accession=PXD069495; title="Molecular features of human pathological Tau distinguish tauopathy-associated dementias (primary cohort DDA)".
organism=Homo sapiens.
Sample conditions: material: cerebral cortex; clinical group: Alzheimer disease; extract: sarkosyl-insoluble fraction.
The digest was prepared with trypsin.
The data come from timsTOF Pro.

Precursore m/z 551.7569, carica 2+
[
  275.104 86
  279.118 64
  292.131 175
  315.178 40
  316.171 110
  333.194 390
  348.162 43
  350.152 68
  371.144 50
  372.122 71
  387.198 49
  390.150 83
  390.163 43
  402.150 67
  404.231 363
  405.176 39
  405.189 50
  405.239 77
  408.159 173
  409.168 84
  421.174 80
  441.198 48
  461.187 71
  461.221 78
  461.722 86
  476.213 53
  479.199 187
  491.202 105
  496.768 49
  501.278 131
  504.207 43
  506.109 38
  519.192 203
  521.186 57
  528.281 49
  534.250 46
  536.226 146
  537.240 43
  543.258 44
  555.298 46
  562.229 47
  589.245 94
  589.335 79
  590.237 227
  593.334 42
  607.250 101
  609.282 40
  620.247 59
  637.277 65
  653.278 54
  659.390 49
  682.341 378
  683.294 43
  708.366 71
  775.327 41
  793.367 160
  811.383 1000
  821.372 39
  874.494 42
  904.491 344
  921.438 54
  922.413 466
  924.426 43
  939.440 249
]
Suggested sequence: YQEMFAWK
Confidence in the match: firm
Close rivals: none in contention
Monoisotopic mass: 1101.4954 Da | Precursor mass error: +3.5 ppm | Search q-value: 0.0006 | Protein match: Cytoplasmic dynein 1 heavy chain 1 (DYNC1H1, Q14204) | Position in protein: 983-990 | Protein's organism: Homo sapiens | Residues whose order the peaks leave open: M4-F5, W7-K8
What each peak is: 811.383: y6, 922.413: y7-NH3, 333.194: y2, 682.341: y5, 404.231: y3, 939.440: y7, 479.199: int(EMFA), 292.131: b2, 408.159: int(EMF), 793.367: y6-H2O, 316.171: y2-NH3, 275.104: b2-NH3, 461.722: y7-H2O++ 13C, 390.150: int(EMF-H2O), 421.174: b3, 461.221: y7-H2O++, 350.152: int(MFA), 279.118: int(MF), 921.438: y7-H2O